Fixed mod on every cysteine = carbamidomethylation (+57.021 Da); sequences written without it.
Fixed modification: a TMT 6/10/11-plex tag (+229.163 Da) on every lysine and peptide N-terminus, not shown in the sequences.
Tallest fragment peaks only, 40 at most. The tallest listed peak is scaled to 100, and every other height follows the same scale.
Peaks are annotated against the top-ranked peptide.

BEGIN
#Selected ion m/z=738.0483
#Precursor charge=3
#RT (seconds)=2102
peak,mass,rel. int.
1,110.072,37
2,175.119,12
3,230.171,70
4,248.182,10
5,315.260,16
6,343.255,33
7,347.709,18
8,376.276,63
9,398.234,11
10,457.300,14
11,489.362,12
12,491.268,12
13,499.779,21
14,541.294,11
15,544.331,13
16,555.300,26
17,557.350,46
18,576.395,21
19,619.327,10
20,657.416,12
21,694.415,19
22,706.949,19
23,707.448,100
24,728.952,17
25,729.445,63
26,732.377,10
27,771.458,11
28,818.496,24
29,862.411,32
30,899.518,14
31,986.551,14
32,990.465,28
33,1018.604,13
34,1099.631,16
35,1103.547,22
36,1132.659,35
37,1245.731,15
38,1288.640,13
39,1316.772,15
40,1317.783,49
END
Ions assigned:
110.072: immonium H
175.119: y1
230.171: cleaved tag
347.709: b4 2+
398.234: b5 2+
491.268: b7 2+
555.300: b8 2+
557.350: b3
619.327: y5
694.415: b4
732.377: parent-NH3 3+
862.411: y7
990.465: y8
1103.547: y9
1288.640: y11
Matches:
1. DLVHTEGQLQNEEIMAR	0.95
Mods: only the fixed ones | Formula: C90[13C]4H155N26[15N]O32S | Calculated mass: 2211.1157 Da | Mass error: +3.3 ppm | Intensity explained: 37% | Bonds covered: 10 of 16 | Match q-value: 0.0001 | Protein match: Intraflagellar transport 25 (Ift25, B1WC57) | Position in protein: 177-193 | Species: Rattus norvegicus | Neutral mass: 2211.123 Da | Order not shown by the fragments: D1-V3, N11-E12, E13-A16
Further peaks fit a co-eluting peptide: INSLNQSIK (2+), giving y1 376.276, b2 457.300, y2 489.362, b3 544.331, y3 576.395, b4 657.416, b5 771.458, y5 818.496, b6 899.518, b7 986.551, b8 1099.631, y8 1132.659

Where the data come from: The biological source of the sample is Rattus norvegicus. Experimental condition: material: adenohypophysis; multiplexed conditions: negative control and GnRH (gonadorelin) treated. Digestion enzyme: trypsin. Instrument: Q Exactive HF; fragmentation: HCD.